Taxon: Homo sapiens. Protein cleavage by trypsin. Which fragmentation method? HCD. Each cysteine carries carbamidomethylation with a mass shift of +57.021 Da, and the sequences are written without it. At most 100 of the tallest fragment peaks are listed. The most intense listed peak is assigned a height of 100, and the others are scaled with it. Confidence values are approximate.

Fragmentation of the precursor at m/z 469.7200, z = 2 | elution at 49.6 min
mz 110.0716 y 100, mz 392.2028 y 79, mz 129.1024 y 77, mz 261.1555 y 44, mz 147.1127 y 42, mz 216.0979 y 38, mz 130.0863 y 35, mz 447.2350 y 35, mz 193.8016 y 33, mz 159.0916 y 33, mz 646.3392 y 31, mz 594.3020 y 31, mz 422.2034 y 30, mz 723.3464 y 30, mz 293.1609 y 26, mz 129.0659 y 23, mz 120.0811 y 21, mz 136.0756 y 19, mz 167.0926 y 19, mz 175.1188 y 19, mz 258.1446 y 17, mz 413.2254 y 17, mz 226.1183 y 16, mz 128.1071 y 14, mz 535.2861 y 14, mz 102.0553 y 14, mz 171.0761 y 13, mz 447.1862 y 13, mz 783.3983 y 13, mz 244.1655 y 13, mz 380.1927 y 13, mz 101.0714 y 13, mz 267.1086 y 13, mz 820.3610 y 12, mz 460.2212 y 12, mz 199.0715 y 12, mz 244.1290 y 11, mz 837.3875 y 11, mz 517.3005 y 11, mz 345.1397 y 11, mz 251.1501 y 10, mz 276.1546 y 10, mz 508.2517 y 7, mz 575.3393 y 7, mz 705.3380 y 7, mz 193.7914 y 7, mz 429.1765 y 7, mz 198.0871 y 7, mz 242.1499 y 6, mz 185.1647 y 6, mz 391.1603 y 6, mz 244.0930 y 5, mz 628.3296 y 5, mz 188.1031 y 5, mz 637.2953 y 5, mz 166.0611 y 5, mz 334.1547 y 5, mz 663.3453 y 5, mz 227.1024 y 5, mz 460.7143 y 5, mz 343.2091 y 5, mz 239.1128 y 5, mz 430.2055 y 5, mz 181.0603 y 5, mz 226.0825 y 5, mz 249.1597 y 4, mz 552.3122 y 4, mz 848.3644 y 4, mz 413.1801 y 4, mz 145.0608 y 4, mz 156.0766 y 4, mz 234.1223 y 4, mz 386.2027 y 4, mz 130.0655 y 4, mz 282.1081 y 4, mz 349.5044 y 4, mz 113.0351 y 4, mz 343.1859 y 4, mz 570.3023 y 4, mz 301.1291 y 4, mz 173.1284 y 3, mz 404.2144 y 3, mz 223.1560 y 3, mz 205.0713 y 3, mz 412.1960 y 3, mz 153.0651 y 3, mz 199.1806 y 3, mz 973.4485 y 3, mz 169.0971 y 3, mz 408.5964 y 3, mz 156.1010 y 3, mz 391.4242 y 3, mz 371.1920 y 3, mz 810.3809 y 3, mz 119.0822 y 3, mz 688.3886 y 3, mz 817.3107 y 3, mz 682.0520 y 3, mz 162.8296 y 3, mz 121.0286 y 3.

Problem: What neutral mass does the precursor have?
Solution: 937.425 Da, i.e. (m/z − 1.00728) × 2.

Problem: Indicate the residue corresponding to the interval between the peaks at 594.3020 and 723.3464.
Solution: A gap of 129.0444 fits glutamate (E), residue mass 129.0426.

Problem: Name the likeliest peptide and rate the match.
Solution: TNEFWNK
Confidence in the match: confident

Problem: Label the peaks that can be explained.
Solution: 102.0553 = E immonium, 120.0811 = F immonium, 129.1024 = y1-H2O, 130.0863 = y1-NH3, 147.1127 = y1, 159.0916 = W immonium, 188.1031 = a2, 198.0871 = b2-H2O, 199.0715 = b2-NH3, 216.0979 = b2, 244.1290 = y2-NH3, 261.1555 = y2, 345.1397 = b3, 391.1603 = internal NEF, 430.2055 = y3-NH3, 447.2350 = y3, 460.7143 = precursor-H2O++, 594.3020 = y4, 705.3380 = y5-H2O, 723.3464 = y5, 820.3610 = y6-NH3, 837.3875 = y6